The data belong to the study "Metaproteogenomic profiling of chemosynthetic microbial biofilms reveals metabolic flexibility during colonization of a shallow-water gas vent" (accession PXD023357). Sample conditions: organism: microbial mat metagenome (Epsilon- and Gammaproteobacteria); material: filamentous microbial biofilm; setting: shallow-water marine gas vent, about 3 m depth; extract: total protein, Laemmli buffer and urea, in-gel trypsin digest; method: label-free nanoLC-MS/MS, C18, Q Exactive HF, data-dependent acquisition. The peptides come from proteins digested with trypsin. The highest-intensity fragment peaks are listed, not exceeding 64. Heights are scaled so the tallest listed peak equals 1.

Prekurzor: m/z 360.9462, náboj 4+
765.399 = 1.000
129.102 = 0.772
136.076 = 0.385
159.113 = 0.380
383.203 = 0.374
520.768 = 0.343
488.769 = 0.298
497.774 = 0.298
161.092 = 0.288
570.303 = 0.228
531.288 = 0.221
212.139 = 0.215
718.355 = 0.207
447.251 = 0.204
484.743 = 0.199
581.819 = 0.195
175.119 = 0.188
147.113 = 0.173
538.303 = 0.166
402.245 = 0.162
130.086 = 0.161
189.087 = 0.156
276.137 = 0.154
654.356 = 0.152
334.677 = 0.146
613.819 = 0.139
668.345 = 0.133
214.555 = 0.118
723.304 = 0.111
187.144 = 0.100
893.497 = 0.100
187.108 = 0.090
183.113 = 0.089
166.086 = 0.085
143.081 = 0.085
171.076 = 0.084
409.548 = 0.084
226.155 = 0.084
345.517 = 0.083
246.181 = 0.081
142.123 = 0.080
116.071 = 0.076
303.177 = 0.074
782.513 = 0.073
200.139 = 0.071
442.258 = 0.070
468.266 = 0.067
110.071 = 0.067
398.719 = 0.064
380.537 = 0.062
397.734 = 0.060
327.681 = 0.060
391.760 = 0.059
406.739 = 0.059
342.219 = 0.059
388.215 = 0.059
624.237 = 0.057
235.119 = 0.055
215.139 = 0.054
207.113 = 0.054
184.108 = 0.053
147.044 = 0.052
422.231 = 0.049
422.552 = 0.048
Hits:
1) LTSVM[Oxidation]KPHEVQR (prob. 99%)
PTMs: oxidation on M5 | Precursor error: +0.1 ppm | Bond coverage: 10 of 11 | Order not fixed by the main ion series: L1-T2
Fragment assignments: y6 = 765.399 | y6++ = 383.203 | y8++ = 520.768 | y8-CH4SO++ = 488.769 | y9++ = 570.303 | y4 = 531.288 | y7++ = 447.251 | y10-CH4SO++ = 581.819 | y1 = 175.119 | y9-CH4SO++ = 538.303 | y3 = 402.245 | y5++ = 334.677 | y10++ = 613.819 | y5 = 668.345 | a2 = 187.144 | y7 = 893.497 | y10+++ = 409.548 | y2 = 303.177 | imm(H) = 110.071 | y9+++ = 380.537 | b2 = 215.139